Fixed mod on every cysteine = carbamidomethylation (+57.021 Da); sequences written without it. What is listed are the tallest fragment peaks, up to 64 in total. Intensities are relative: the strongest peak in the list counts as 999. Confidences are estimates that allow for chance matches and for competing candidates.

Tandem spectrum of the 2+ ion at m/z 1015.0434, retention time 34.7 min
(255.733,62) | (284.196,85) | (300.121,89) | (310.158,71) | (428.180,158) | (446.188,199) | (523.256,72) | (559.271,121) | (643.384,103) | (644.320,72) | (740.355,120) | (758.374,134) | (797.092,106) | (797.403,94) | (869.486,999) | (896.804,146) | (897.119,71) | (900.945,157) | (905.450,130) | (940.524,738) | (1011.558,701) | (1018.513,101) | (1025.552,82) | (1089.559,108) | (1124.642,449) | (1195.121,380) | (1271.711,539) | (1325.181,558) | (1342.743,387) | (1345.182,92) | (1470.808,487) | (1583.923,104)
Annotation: 643.384 is y5 | 869.486 is y7 +PE | 940.524 is y8 +A | 1011.558 is y9 +A | 1124.642 is y10 +L | 1271.711 is y11 +F | 1342.743 is y12 +A | 1470.808 is y13 +Q | 446.188 is b4 | 559.271 is b5 +I | 758.374 is b7 +QA | 1018.513 is b9 +FL | 1089.559 is b10 +A | 300.121 is b3-H2O | 428.180 is b4-H2O | 740.355 is b7-H2O
Best hit: DTTQIQAFLAAPENLQLR
Assignment confidence: almost certain, 99%
Theoretical neutral mass: 2028.0640 Da
Precursor mass error: +4.1 ppm
Intensity explained: 70%
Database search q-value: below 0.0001
Source protein: ABC-three component systems C-terminal domain-containing protein (MXAN_1904, Q1DB24)
Protein positions: 231-248
Protein's organism: Myxococcus xanthus
Neutral mass: 2028.072 Da
Stretches of unproven order: D1-Q4, P12-E13, N14-R18

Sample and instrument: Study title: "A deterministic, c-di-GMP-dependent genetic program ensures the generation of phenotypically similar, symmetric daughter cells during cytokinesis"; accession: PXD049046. The sample originates from Myxococcus xanthus. Conditions of this sample: material: cells; treatment: biotin 100 µM and cephalexin 35 µg/ml; time: 4 h; medium: 1% CTT liquid medium; extract: streptavidin enrichment of biotinylated proteins, on-bead tryptic digest. The peptides result from digestion with trypsin. Spectra were acquired by HCD fragmentation; the instrument was Orbitrap Exploris 480.